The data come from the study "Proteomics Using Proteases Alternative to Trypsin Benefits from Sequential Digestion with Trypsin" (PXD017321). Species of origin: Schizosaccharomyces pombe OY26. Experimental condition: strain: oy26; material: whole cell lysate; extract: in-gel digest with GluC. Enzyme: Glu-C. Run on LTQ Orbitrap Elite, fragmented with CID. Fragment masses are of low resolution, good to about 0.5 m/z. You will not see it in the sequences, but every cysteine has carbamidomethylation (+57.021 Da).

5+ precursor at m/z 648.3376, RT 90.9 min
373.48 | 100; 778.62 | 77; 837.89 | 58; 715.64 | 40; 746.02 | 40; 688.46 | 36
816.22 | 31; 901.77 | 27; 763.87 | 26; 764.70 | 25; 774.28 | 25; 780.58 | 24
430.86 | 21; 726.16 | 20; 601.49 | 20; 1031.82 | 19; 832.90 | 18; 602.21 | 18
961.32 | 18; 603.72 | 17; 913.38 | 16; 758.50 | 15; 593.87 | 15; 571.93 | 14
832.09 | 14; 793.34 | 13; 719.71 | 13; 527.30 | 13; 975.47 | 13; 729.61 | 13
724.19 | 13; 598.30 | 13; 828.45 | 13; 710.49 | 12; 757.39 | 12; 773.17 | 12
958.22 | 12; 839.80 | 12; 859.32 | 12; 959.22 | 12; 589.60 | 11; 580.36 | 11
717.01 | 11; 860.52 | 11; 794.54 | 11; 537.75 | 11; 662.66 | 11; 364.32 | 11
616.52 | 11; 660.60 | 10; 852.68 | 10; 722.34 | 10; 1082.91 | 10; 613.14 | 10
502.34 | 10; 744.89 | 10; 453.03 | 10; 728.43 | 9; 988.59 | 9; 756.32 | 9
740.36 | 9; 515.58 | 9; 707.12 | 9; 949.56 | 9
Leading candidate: KMNKYQGVNLFIKNLQDEVDDERLKAE (almost certain, 99%)
Mods: none
Chemical formula: C141H229N39O46S
Calculated monoisotopic mass: 3236.6500 Da
Mass error: +0.5 ppm
Intensity explained: 33%
From protein: Polyadenylate-binding protein, cytoplasmic and nuclear (pab1, P31209)
Position in protein: 357-383
Taxon: Schizosaccharomyces pombe
Neutral mass: 3236.652 Da
Fragment annotation: 373.48 y6^2 | 837.89 y14^2 | 688.46 y17^3 | 816.22 y21^3 | 901.77 y15^2 | 780.58 y13^2 | 1031.82 y17^2 | 793.34 b6 | 975.47 y8 | 958.22 y16^2 | 616.52 y5 | 1082.91 b18^2 | 502.34 b4 | 728.43 y6-17 | 949.56 b8